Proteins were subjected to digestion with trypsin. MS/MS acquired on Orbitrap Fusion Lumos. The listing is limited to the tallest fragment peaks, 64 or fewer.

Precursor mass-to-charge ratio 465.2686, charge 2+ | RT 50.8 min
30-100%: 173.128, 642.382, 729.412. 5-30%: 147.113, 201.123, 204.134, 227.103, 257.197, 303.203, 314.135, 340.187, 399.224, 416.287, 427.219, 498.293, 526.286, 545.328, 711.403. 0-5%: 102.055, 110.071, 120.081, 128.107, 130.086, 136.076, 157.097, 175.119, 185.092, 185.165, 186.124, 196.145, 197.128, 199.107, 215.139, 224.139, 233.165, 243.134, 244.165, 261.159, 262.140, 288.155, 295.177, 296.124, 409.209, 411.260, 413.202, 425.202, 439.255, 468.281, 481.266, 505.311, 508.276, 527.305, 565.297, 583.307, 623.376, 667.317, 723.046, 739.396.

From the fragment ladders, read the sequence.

Neutral precursor mass: 928.523 Da, from m/z 465.2686 at charge 2+.

The y series goes from the C-terminus, and its starting value is water plus a proton (19.018):
y1 147.113: +128.095 = K
y2 204.134: +57.021 = G
y3 303.203: +99.069 = V
y4 416.287: +113.084 = L/I
y5 545.328: +129.041 = E
y6 642.382: +97.054 = P
y7 729.412: +87.030 = S
From the last y ion to the intact peptide (MH+): 200.12 = perhaps L/I + S, or T + V (order unknown)

The b-ion series, read from the N-terminus, with a start of 1.007 (one proton):
b2 201.123: +200.116 = perhaps L/I + S, or T + V (order unknown)
b3 288.155: +87.032 = S

Sequence with mass gaps: [200.116]SPELVGK. Read L as L or I.

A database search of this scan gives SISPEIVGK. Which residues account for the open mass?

200.116 Da is SI, whose residues add up to 200.116.
The whole peptide comes to 928.523 Da, against 928.523 measured.

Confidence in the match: very strong, 99%
Marked peaks: 173.128 -> a2, 729.412 -> y7, 642.382 -> y6, 314.135 -> int(SPE), 201.123 -> b2, 427.219 -> int(ISPE), 303.203 -> y3, 340.187 -> int(PEI), 227.103 -> int(PE), 416.287 -> y4, 204.134 -> y2, 399.224 -> int(EIVG), 545.328 -> y5, 147.113 -> y1, 711.403 -> y7-H2O, 185.092 -> int(SP), 439.255 -> int(PEIV), 288.155 -> b3, 296.124 -> int(SPE-H2O), 157.097 -> int(VG), 130.086 -> y1-NH3, 243.134 -> int(EI), 186.124 -> y2-H2O, 199.107 -> int(PE-CO), 215.139 -> int(EI-CO), 102.055 -> immonium E